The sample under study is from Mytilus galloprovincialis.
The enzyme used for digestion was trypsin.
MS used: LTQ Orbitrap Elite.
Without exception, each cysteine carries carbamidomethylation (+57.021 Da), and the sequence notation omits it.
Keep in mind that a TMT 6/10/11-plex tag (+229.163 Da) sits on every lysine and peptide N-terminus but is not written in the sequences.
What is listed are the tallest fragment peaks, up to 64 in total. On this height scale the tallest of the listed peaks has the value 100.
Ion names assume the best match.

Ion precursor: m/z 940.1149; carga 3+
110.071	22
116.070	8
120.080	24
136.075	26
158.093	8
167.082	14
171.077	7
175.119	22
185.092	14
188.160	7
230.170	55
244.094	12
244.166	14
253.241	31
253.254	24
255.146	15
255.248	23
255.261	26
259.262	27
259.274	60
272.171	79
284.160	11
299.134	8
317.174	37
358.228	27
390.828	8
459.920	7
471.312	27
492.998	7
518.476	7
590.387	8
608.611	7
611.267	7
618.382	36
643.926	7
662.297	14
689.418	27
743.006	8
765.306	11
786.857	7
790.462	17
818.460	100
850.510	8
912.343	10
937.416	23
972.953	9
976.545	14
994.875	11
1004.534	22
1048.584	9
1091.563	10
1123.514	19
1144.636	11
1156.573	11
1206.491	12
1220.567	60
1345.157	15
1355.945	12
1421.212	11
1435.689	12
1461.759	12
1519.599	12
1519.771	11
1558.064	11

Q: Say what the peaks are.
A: y1 +R at 175.119; y2 +P at 272.171; y5 +CTE at 662.297; y7 +FQ at 937.416; y9 +SV at 1123.514; y10 +P at 1220.567; b1 +Q at 358.228; b2 +L at 471.312; b3 +F at 618.382; b4 +A at 689.418; b5 +E at 818.460; b6 +W at 1004.534; b7 +S at 1091.563; b10 +TQD at 1435.689; y1-NH3 at 158.093; y2-NH3 at 255.146; a3 at 590.387; a5 at 790.462; a6 at 976.545; internal PS-H2O at 167.082; internal PS at 185.092; internal QD at 244.094; internal PSV at 284.160; F immonium at 120.080; Y immonium at 136.075; tag ion at 230.170

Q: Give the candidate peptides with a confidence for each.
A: QLFAEWSTQDYPSVFQCTEPR
Probability: 99%
Other contenders: none close

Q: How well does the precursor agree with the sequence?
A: The m/z calculates to 940.1163, so the error is -1.5 ppm.

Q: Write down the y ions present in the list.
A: y1, y2, y5, y7, y9 and y10.

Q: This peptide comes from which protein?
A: Uncharacterized protein (MGAL_10B083541, A0A8B6H0J3), residues 263 to 283.

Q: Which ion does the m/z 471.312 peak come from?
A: m/z 471.312 corresponds to b2, i.e. the first 2 residues (QL), charge 1+.